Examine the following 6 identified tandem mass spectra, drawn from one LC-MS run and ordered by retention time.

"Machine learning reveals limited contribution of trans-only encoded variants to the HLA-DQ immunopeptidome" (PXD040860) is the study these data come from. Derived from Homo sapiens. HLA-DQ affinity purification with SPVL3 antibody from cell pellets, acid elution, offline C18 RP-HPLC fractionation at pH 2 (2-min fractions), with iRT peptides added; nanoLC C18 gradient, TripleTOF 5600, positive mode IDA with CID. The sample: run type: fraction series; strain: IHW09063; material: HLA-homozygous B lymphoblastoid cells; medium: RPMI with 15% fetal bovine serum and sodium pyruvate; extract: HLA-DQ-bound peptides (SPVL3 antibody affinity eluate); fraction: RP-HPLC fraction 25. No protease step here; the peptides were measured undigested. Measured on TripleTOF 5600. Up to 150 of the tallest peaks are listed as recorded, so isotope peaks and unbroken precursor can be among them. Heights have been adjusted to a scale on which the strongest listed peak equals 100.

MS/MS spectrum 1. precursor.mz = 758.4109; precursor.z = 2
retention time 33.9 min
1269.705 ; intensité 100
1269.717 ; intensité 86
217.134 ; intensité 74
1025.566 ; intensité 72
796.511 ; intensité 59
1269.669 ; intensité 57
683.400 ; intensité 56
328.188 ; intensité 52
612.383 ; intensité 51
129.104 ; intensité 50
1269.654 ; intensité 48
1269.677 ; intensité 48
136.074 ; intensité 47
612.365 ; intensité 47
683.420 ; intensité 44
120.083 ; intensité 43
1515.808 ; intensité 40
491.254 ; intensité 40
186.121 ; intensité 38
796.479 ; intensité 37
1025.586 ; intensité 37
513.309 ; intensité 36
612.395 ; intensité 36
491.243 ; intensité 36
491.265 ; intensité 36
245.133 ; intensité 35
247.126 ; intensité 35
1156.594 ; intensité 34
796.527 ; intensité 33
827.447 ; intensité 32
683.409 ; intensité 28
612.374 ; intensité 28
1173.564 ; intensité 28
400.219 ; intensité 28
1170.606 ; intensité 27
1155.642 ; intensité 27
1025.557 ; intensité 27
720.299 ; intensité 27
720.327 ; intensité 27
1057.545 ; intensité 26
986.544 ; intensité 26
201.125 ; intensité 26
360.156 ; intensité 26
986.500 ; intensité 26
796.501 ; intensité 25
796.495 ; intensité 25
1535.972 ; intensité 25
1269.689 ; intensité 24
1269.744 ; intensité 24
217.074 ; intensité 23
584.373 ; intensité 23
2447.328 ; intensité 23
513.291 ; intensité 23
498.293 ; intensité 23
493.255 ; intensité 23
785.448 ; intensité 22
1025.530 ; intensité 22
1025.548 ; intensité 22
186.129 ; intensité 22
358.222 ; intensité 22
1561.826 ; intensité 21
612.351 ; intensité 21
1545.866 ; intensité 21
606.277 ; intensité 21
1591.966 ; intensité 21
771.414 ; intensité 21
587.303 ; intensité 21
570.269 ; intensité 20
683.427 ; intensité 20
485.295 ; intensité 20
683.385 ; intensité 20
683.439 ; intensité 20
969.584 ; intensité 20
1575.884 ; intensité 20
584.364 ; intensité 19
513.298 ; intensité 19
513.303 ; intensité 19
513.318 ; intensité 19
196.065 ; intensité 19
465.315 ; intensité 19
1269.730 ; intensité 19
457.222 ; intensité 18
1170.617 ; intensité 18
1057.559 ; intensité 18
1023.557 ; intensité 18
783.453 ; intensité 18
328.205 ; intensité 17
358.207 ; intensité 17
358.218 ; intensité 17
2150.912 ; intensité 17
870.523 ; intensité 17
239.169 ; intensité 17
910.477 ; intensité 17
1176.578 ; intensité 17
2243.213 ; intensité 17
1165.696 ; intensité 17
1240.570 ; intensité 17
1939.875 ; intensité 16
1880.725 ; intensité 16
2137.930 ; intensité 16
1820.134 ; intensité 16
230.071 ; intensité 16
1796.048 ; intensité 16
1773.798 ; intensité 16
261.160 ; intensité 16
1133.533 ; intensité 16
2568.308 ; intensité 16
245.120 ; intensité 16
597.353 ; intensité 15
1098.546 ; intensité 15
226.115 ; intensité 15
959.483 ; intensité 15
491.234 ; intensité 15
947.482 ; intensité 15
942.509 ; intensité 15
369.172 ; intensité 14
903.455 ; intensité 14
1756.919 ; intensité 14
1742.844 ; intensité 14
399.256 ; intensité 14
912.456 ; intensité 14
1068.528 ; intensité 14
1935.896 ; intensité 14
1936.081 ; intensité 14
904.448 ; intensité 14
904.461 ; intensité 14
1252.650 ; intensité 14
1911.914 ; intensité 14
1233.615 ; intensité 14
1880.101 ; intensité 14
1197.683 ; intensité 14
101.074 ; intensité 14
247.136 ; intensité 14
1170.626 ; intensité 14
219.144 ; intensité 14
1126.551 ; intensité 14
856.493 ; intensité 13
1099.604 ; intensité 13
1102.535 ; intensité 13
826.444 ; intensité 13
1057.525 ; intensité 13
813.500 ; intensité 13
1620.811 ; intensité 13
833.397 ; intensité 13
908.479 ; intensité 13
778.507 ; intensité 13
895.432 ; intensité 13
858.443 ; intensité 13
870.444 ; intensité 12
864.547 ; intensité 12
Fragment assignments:
247.126 → y2 +ID
491.254 → y4 +PF
606.277 → y5 +D
720.327 → y6 +N
833.397 → y7 +I
186.121 → b2 +GK
400.219 → b4 +VD
513.303 → b5 +I
612.374 → b6 +V
683.409 → b7 +A
796.495 → b8 +I
1025.566 → b10 +ND
513.291 → b10++
1269.689 → b12 +PF
986.500 → y9-NH3
1252.650 → b12-NH3
683.385 → b13-NH3++
584.373 → a6
1515.808 → parent
120.083 → imm(F)
Proposed peptide: GKVDIVAINDPFID (firm, 99%)
Chemical formula: C69H110N16O22 | Calculated mass: 1514.7981 Da | Share of listed intensity explained: 16% | Observed mass: 1514.807 Da

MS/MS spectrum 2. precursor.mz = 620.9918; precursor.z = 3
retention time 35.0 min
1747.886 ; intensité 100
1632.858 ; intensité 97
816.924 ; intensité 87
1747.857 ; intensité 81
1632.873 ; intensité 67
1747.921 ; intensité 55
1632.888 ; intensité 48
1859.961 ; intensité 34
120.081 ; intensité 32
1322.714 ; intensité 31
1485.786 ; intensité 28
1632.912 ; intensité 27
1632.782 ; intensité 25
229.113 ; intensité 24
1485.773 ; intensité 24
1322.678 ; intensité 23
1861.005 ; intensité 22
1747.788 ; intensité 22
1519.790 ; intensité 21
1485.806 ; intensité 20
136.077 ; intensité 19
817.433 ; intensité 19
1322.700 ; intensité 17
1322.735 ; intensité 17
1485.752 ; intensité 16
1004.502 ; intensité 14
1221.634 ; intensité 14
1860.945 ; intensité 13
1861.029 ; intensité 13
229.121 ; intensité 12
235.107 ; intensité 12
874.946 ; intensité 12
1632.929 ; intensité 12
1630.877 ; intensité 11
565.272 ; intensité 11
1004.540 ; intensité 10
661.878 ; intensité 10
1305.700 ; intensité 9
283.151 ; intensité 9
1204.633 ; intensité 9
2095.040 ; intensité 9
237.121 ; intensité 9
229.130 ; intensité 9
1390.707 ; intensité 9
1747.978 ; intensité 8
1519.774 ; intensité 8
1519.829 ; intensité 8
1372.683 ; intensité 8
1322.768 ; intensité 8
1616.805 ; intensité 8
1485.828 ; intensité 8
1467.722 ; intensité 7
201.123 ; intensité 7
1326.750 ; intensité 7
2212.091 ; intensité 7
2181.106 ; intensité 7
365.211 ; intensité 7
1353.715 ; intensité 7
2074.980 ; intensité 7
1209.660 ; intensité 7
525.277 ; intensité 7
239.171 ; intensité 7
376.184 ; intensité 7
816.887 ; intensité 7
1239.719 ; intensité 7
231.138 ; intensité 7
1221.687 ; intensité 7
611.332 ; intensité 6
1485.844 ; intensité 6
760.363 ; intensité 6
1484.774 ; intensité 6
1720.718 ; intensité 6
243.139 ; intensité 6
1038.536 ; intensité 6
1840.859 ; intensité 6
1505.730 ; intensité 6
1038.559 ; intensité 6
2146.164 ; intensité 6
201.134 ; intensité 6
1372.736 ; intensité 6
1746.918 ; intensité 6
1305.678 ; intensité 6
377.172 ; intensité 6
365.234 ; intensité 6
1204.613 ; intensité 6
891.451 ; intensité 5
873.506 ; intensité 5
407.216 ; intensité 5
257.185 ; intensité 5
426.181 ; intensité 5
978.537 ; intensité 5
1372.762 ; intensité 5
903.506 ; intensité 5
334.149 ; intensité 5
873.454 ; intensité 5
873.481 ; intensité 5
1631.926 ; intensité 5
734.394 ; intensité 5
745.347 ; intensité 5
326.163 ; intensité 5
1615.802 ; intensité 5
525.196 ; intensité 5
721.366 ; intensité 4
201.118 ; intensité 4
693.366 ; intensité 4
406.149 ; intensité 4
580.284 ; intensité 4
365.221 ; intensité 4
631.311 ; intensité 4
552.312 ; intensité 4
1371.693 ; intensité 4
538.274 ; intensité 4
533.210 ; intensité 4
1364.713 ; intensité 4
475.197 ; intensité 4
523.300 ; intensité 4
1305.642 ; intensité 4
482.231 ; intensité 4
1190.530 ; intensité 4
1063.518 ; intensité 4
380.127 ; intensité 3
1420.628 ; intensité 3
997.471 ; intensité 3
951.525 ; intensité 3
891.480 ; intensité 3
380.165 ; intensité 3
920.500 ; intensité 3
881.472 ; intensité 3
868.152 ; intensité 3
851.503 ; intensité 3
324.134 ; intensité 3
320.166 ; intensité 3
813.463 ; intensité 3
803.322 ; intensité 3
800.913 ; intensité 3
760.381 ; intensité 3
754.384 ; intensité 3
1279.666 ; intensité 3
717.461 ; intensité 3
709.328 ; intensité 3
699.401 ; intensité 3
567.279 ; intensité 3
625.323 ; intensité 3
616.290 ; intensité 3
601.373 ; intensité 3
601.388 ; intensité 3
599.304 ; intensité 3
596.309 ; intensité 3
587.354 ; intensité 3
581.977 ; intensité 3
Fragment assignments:
693.366 → y5
920.500 → y7 +RA
1221.634 → y10 +SIT
611.332 → y10++
1322.700 → y11 +T
661.878 → y11++
1485.773 → y12 +Y
1632.858 → y13 +F
816.924 → y13++
1747.857 → y14 +D
229.121 → b2 +ID
376.184 → b3 +F
800.913 → b13++
243.139 → y2-H2O
1004.502 → y8-NH3
1204.633 → y10-NH3
1305.678 → y11-NH3
1467.722 → y12-H2O
734.394 → y12-H2O++
1615.802 → y13-NH3
709.328 → b6-H2O
201.123 → a2
1860.945 → parent
120.081 → imm(F)
136.077 → imm(Y)
817.433 → y13++ isotope
1616.805 → y13-NH3 isotope
Proposed peptide: IDFYTSITRARFEEL (good, 90%)
Chemical formula: C85H129N21O26 | Calculated mass: 1859.9418 Da | Share of listed intensity explained: 31% | Observed mass: 1859.954 Da

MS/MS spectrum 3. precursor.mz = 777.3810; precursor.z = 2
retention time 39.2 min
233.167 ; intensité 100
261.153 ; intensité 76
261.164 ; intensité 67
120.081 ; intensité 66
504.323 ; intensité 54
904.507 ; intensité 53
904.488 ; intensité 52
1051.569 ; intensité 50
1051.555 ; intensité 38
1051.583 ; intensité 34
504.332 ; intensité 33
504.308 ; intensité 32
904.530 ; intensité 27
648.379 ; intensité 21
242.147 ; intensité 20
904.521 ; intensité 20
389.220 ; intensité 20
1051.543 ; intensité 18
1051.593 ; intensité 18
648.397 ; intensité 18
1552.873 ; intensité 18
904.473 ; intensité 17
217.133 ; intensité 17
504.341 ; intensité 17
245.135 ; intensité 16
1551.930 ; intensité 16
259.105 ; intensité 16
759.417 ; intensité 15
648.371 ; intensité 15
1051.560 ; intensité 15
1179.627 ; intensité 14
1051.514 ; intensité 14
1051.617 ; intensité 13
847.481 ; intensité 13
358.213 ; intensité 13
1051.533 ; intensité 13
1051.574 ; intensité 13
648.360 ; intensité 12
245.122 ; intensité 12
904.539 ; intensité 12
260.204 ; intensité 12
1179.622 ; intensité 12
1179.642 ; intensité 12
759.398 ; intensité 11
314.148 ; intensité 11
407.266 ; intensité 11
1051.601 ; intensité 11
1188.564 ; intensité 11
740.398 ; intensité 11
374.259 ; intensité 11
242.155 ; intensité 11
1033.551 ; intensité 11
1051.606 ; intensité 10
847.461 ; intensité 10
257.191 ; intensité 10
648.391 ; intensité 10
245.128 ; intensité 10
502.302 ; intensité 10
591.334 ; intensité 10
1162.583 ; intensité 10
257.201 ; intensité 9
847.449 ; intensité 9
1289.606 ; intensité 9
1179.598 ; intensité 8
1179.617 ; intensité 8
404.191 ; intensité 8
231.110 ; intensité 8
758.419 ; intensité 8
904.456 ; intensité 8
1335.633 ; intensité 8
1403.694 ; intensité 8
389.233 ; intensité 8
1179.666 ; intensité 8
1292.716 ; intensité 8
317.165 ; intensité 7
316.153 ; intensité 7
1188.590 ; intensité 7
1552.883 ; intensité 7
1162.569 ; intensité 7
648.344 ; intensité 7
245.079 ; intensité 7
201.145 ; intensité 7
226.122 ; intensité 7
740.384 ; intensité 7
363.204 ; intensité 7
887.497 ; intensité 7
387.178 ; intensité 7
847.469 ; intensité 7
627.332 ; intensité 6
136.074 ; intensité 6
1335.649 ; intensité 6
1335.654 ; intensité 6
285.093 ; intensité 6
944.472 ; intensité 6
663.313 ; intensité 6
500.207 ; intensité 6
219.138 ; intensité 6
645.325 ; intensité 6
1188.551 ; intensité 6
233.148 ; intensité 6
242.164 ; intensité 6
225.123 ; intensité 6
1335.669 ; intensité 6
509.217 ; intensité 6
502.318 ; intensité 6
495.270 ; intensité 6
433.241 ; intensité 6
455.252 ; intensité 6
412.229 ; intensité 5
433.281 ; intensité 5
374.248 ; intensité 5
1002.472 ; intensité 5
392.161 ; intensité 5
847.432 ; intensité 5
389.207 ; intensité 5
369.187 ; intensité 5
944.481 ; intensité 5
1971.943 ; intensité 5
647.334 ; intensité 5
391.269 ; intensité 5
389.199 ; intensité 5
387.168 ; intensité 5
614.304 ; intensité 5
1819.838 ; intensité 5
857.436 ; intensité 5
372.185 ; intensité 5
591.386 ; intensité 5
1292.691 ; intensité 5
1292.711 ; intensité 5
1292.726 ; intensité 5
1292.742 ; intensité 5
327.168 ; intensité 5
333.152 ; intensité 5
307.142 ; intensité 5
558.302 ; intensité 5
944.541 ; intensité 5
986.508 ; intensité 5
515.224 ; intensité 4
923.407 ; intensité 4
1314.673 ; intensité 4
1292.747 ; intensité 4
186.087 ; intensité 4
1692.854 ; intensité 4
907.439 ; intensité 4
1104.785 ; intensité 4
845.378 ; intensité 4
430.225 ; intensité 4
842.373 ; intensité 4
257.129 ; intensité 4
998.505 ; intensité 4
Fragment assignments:
219.138 → y2 +IS
316.153 → b3 +SDL
558.302 → b5 +NK
645.325 → b6 +S
758.419 → b7 +I
944.472 → b8 +W
1188.551 → b10 +DE
1335.633 → b11 +F
627.332 → b6-H2O
314.148 → b6-H2O++
740.398 → b7-H2O
120.081 → imm(F)
Proposed peptide: SDLNKSIWDEFIS (good, 90%)
Chemical formula: C70H104N16O24 | Calculated mass: 1552.7409 Da | Share of listed intensity explained: 8% | Observed mass: 1552.747 Da

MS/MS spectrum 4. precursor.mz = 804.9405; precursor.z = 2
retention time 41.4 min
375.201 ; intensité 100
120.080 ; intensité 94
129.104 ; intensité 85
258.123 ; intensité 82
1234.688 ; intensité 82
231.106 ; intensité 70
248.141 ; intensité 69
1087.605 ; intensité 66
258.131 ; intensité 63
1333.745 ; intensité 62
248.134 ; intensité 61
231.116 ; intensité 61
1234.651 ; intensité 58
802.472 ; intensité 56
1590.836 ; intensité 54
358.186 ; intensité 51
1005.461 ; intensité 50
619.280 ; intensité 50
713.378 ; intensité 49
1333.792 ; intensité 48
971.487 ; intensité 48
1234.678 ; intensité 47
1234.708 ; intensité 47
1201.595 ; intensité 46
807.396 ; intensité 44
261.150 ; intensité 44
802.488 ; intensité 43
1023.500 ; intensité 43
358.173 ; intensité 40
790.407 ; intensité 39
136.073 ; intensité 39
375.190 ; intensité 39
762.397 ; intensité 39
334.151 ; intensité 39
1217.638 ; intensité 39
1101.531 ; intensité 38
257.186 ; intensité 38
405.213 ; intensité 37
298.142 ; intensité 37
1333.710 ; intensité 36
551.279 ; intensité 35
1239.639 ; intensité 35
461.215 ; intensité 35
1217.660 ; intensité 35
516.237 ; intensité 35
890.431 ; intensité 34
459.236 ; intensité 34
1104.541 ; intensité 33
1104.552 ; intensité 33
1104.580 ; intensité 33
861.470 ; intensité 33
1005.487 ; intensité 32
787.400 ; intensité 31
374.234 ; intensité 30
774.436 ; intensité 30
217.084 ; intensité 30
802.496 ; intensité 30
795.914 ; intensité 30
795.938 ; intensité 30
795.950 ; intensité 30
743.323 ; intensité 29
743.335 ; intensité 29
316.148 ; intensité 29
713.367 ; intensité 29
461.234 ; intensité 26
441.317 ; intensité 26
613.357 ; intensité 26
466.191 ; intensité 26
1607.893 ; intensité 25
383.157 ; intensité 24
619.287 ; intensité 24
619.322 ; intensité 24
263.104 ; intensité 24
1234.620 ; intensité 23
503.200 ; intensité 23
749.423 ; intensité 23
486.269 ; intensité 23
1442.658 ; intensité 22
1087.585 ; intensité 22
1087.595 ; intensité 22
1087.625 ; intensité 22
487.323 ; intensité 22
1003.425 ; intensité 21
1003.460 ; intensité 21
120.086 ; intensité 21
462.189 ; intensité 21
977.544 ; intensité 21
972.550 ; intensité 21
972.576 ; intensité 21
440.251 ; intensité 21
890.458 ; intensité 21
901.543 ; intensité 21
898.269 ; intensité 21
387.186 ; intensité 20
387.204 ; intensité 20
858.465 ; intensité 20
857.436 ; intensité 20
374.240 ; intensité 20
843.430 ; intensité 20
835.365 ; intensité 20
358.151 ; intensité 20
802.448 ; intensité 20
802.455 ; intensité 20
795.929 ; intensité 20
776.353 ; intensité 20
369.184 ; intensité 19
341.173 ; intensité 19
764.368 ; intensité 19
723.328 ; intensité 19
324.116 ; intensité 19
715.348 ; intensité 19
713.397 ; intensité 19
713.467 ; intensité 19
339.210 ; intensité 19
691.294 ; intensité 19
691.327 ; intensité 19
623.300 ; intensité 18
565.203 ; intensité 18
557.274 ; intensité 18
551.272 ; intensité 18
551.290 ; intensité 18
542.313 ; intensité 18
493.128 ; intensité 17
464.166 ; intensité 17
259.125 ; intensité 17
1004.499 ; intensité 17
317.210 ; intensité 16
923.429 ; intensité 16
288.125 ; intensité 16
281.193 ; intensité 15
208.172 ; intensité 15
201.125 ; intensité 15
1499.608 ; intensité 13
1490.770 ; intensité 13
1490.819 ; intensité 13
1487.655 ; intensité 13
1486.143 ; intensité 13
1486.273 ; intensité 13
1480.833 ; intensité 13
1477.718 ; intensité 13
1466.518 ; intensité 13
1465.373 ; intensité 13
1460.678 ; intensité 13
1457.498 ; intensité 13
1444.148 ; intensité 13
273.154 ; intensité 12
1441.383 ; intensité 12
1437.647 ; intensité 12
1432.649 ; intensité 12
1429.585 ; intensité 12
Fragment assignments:
261.150 → y2 +KN
374.240 → y3 +I
487.323 → y4 +I
802.472 → y7 +TDV
901.543 → y8 +V
972.576 → y9 +A
1087.595 → y10 +D
1234.678 → y11 +F
1333.745 → y12 +V
1480.833 → y13 +F
375.201 → b3 +QFV
807.396 → b7
1023.500 → b9 +TD
258.123 → b2-H2O
358.173 → b3-NH3
619.287 → b5-H2O
691.294 → b6-NH3
790.407 → b7-NH3
890.431 → b8-H2O
1005.461 → b9-H2O
1104.541 → b10-H2O
1217.638 → b11-H2O
248.141 → a2
795.938 → parent-H2O++
298.142 → internal-VTD-H2O
316.148 → internal-VTD
387.186 → internal-DAVT
120.080 → imm(F)
259.125 → b2-H2O isotope
Proposed peptide: QFVFDAVTDVIIKN (firm, 99%)
Chemical formula: C75H117N17O22 | Calculated mass: 1607.8559 Da | Share of listed intensity explained: 26% | Observed mass: 1607.866 Da

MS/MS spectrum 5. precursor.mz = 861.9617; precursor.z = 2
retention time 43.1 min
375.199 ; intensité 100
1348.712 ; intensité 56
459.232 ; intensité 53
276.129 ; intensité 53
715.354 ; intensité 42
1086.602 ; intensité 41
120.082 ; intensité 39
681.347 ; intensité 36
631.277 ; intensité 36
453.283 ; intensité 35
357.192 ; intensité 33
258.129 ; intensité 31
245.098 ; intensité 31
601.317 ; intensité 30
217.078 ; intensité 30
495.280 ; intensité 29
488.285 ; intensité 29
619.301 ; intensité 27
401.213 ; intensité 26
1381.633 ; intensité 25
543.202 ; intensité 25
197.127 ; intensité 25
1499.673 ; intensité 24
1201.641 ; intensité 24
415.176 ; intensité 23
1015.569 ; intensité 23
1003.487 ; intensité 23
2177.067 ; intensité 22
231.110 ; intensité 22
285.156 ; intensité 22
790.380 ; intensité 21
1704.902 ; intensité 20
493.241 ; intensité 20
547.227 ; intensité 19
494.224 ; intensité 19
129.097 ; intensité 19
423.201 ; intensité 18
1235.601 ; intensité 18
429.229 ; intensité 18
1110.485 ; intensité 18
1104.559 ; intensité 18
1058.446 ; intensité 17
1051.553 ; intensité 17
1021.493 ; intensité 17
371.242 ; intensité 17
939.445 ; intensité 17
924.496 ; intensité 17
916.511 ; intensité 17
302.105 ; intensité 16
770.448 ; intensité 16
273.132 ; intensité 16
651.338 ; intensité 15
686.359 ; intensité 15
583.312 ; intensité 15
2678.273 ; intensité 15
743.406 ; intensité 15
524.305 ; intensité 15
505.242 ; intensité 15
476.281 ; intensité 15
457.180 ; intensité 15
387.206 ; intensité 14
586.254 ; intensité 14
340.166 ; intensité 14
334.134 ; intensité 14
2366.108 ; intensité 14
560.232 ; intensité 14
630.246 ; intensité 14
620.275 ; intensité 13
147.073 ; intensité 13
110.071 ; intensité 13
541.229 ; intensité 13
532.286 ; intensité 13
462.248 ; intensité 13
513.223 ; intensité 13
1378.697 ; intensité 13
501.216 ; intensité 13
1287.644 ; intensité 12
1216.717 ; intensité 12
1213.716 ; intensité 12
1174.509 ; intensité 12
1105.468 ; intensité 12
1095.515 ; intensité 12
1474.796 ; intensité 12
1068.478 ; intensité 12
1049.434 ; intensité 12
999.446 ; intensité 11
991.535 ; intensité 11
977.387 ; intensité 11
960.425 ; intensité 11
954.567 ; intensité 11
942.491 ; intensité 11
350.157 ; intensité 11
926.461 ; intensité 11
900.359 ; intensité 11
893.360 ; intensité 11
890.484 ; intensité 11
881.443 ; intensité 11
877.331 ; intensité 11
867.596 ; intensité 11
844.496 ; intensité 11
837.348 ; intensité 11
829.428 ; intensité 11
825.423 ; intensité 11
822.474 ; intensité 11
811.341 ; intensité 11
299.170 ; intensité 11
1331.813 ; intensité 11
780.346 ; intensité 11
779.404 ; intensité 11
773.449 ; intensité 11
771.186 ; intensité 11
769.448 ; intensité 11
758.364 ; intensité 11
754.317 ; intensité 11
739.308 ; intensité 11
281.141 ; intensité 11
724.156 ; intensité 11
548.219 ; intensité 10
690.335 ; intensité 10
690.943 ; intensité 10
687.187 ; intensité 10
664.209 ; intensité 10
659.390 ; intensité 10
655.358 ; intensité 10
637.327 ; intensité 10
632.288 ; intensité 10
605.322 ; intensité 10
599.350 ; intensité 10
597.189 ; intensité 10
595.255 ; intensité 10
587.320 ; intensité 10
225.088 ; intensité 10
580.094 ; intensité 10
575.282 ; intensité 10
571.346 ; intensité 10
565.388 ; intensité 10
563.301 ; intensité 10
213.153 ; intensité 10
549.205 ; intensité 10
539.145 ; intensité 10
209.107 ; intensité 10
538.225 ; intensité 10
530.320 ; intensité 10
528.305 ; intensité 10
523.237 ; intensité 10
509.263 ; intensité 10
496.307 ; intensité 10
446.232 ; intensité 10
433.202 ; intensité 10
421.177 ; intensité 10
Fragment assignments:
488.285 → y4
916.511 → y8
1015.569 → y9 +V
1086.602 → y10 +A
1201.641 → y11 +D
601.317 → y11++
276.129 → b2 +QF
375.199 → b3 +V
1235.601 → b11
1348.712 → b12 +I
715.354 → y13-H2O++
258.129 → b2-H2O
357.192 → b3-H2O
505.242 → b4-NH3
619.301 → b5-H2O
620.275 → b5-NH3
690.335 → b6-H2O
790.380 → b7-NH3
1104.559 → b10-H2O
1105.468 → b10-NH3
334.134 → internal-FDA
429.229 → internal-TDVI
433.202 → internal-VFDA
120.082 → imm(F)
Proposed peptide: QFVFDAVTDVIIKNN (firm, 99%)
Chemical formula: C79H123N19O24 | Calculated mass: 1721.8988 Da | Share of listed intensity explained: 27% | Observed mass: 1721.909 Da

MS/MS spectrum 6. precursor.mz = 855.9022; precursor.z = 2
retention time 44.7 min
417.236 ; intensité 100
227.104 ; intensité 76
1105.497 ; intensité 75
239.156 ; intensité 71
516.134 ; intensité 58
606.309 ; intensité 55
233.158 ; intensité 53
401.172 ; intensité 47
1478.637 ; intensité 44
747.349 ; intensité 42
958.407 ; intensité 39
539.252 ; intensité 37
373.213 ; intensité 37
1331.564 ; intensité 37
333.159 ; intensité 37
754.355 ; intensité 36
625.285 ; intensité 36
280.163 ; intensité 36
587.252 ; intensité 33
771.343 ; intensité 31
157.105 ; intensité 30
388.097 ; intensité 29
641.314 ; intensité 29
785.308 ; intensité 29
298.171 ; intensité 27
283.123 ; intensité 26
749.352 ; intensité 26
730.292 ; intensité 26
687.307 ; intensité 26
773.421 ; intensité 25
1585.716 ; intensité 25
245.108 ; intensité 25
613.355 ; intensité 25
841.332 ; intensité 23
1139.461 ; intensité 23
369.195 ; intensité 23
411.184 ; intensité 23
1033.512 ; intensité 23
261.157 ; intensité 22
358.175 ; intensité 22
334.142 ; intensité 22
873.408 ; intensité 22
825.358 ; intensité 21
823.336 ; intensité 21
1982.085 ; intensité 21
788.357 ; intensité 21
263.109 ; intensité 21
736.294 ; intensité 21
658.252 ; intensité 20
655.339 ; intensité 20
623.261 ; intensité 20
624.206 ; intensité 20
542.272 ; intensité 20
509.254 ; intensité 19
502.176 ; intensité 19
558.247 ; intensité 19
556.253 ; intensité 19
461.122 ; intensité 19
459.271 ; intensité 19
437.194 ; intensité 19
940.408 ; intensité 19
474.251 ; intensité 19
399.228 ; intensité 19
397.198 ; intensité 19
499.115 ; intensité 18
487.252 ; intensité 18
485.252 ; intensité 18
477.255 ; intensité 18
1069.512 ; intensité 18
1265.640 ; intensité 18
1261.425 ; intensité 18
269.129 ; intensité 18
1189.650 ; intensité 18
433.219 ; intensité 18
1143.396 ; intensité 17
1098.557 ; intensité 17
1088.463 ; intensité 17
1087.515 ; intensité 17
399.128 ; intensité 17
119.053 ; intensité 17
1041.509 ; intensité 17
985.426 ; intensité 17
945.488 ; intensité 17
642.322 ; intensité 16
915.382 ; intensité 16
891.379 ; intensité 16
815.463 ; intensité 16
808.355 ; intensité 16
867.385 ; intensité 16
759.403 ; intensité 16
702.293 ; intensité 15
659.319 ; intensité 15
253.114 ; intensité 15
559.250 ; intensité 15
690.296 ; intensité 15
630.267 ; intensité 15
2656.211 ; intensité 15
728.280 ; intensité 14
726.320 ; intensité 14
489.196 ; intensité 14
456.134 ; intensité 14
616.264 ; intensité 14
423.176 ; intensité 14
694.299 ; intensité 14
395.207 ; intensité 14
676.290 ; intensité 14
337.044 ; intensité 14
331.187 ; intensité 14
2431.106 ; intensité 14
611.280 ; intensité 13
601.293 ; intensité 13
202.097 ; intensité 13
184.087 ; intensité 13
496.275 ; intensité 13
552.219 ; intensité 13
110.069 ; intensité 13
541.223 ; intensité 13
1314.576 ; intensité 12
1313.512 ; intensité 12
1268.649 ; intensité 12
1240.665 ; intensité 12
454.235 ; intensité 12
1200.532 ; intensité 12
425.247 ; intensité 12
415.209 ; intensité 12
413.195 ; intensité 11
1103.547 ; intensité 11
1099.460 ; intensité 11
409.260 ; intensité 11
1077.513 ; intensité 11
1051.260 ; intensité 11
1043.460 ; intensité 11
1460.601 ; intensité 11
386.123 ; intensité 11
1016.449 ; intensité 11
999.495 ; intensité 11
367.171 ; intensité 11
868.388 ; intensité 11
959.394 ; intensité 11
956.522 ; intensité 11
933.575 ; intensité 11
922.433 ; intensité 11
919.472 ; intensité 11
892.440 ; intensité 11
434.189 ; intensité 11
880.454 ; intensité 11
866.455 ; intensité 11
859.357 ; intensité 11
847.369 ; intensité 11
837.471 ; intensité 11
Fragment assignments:
233.158 → y2 +LT
509.254 → y4 +EF
606.309 → y5 +P
401.172 → b4
730.292 → b8
958.407 → b10 +ID
1105.497 → b11 +F
1331.564 → b13 +PE
1478.637 → b14 +F
825.358 → b9-H2O
940.408 → b10-H2O
1088.463 → b11-NH3
1313.512 → b13-H2O
1314.576 → b13-NH3
1460.601 → b14-H2O
702.293 → a8
847.369 → parent-NH3++
Proposed peptide: VDADGNGTIDFPEFLT (good, 90%)
Chemical formula: C76H111N17O28 | Calculated mass: 1709.7784 Da | Share of listed intensity explained: 16% | Observed mass: 1709.790 Da